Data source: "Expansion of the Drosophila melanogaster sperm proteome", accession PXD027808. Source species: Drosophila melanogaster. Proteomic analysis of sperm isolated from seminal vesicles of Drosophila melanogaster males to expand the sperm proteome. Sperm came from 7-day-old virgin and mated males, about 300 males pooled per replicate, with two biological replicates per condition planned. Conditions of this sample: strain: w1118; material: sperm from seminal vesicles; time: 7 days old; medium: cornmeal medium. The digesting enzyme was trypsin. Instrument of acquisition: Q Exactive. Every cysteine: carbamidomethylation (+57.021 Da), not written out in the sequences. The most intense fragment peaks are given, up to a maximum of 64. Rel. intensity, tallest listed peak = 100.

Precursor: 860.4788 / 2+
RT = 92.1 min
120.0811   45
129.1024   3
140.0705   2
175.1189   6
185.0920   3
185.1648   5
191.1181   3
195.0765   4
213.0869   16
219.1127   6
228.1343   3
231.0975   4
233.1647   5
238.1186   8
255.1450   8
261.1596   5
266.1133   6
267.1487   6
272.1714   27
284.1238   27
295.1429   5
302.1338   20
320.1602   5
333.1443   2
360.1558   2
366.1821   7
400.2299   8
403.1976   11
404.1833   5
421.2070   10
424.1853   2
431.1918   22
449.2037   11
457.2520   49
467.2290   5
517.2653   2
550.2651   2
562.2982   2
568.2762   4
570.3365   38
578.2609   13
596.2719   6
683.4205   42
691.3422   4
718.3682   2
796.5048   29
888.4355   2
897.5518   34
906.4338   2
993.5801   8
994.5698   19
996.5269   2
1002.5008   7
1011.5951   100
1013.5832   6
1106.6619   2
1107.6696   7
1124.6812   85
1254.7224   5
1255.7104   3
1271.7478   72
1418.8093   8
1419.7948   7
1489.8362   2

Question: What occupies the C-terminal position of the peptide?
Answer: Arginine [R].

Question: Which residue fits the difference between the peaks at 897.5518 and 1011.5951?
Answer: The gap equals 114.0433 and corresponds to asparagine (N), which has a residue mass of 114.0429.

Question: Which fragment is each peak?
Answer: 175.1189 -> y1; 272.1714 -> y2; 400.2299 -> y3; 457.2520 -> y4; 570.3365 -> y5; 683.4205 -> y6; 796.5048 -> y7; 897.5518 -> y8; 1011.5951 -> y9; 1124.6812 -> y10; 1271.7478 -> y11; 1418.8093 -> y12; 231.0975 -> b2; 302.1338 -> b3; 449.2037 -> b4; 596.2719 -> b5; 255.1450 -> y2-NH3; 993.5801 -> y9-H2O; 994.5698 -> y9-NH3; 1106.6619 -> y10-H2O; 1254.7224 -> y11-NH3; 213.0869 -> b2-H2O; 284.1238 -> b3-H2O; 431.1918 -> b4-H2O; 578.2609 -> b5-H2O; 691.3422 -> b6-H2O; 906.4338 -> b8-H2O; 421.2070 -> a4; 568.2762 -> a5; 191.1181 -> int(AF-CO); 219.1127 -> int(AF); 228.1343 -> int(IN); 233.1647 -> int(FI-CO); 261.1596 -> int(FI); 267.1487 -> int(FF-CO); 295.1429 -> int(FF); 320.1602 -> int(TAF); 366.1821 -> int(AFF); 467.2290 -> int(TAFF); 120.0811 -> imm F

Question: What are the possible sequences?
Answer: ETAFFINTLLLGQPR - secure

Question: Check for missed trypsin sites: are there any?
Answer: Missed cleavages: none.

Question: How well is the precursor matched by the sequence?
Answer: By calculation the m/z is 860.4751, which means an error of +4.4 ppm.

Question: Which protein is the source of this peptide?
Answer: Dynein heavy chain at 16F (Dhc16F, Q9VWZ3), residues 3752 to 3766.

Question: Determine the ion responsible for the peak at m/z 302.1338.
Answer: Peak at m/z 302.1338, assigned b3: the first 3 residues (ETA), charge 1+.